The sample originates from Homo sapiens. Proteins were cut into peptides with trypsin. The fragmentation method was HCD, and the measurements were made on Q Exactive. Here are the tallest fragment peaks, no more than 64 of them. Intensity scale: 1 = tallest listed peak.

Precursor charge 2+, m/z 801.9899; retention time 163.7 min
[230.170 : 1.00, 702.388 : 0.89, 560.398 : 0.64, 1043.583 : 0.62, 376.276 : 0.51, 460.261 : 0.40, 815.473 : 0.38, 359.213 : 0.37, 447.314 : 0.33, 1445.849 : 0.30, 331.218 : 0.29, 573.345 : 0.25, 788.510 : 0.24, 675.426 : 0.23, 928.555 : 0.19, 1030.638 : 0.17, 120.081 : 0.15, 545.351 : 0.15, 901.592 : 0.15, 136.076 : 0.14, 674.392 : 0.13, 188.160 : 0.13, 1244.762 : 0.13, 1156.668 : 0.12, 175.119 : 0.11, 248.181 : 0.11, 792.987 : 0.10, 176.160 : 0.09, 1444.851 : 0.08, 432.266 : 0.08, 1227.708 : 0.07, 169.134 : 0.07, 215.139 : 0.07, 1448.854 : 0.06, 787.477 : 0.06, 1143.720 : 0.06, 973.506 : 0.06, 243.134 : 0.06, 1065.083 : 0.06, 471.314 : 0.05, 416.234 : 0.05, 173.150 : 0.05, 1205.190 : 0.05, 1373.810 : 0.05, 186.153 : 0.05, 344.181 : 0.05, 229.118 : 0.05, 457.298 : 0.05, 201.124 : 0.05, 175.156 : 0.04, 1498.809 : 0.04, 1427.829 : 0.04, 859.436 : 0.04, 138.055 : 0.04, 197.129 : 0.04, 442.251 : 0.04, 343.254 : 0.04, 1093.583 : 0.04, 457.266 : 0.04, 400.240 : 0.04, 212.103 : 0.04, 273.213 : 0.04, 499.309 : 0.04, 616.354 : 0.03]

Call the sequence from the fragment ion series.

The 2+ precursor at m/z 801.9899 corresponds to a neutral mass of 1601.965 Da.

y series (read from the C-terminus; start 19.018, water plus a proton):
y1 376.276: +357.258 = K(+229.16)
y2 447.314: +71.038 = A
y3 560.398: +113.084 = L/I
y4 675.426: +115.028 = D
y5 788.510: +113.084 = L/I
y6 901.592: +113.082 = L/I
y7 1030.638: +129.046 = E
y8 1143.720: +113.082 = L/I
y9 1244.762: +101.042 = T
Beyond the last y ion, up to the whole peptide (MH+): 358.21 = E with the terminal +229.16

b series, N-terminal residue first, counted from a proton (1.007):
b1 359.213: +358.206 = E with the terminal +229.16
b2 460.261: +101.048 = T
b3 573.345: +113.084 = L/I
b4 702.388: +129.043 = E
b5 815.473: +113.085 = L/I
b6 928.555: +113.082 = L/I
b7 1043.583: +115.028 = D
b8 1156.668: +113.085 = L/I
b9 1227.708: +71.040 = A
From the last b ion up to MH+ less water: 357.25 = K(+229.16)

matched_peptide = [+229.1629]-ETIEIIDLAK[+229.1629]; calculated_mass = 1601.965 Da. The mass differences alone cannot distinguish L from I.

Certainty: near certain
Peak annotations: y1 +K[+229.1629] at 376.276, y2 +A at 447.314, y3 +L at 560.398, y4 +D at 675.426, y5 +I at 788.510, y6 +I at 901.592, y7 +E at 1030.638, y8 +I at 1143.720, y9 +T at 1244.762, b1 +[+229.1629]-E at 359.213, b2 +T at 460.261, b3 +I at 573.345, b4 +E at 702.388, b5 +I at 815.473, b6 +I at 928.555, b7 +D at 1043.583, b8 +L at 1156.668, b9 +A at 1227.708, b2-H2O at 442.251, a1 at 331.218, a2 at 432.266, a3 at 545.351, a4 at 674.392, a5 at 787.477, precursor-H2O^2+ at 792.987, TI-H2O internal at 197.129, ID-CO internal at 201.124, TI internal at 215.139, ID internal at 229.118, IE internal at 243.134, TIE internal at 344.181, TIEI internal at 457.266, whole tag at 230.170